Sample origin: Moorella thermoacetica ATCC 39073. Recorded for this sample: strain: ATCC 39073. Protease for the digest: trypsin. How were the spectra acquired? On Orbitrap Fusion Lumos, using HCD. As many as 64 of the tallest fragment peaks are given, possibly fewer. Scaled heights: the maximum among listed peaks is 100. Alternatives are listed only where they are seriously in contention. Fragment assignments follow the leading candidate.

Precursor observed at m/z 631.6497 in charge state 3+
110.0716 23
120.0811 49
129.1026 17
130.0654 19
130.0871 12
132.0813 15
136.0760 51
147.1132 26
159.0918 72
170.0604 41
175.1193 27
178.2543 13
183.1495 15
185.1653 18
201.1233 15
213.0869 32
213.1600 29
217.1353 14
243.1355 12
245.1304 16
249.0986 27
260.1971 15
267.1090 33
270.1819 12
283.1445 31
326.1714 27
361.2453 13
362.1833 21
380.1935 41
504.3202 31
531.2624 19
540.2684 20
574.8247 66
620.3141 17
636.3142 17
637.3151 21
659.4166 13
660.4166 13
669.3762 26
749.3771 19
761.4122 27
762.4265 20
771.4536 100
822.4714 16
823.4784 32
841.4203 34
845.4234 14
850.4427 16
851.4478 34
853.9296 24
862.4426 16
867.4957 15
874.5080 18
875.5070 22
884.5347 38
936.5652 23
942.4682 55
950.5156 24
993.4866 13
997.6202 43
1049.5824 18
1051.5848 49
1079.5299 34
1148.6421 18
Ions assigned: 110.0716 is imm. H, 120.0811 is imm. F, 136.0760 is imm. Y, 159.0918 is imm. W, 175.1193 is y1, 531.2624 is y9-H2O²⁺, 540.2684 is y9²⁺, 669.3762 is y5, 841.4203 is y7, 845.4234 is y15-NH3²⁺, 853.9296 is y15²⁺, 942.4682 is y8, 1079.5299 is y9
Possible peptides: {"WGQELSLHTGDYLFAR": 0.90}
Modified residues: none
Chemical formula: C87H125N23O25
Mass error: +2.9 ppm
Bonds covered: 6 of 15
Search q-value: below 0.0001
Residues whose order the peaks leave open: G2-L7, G10-D11, Y12-A15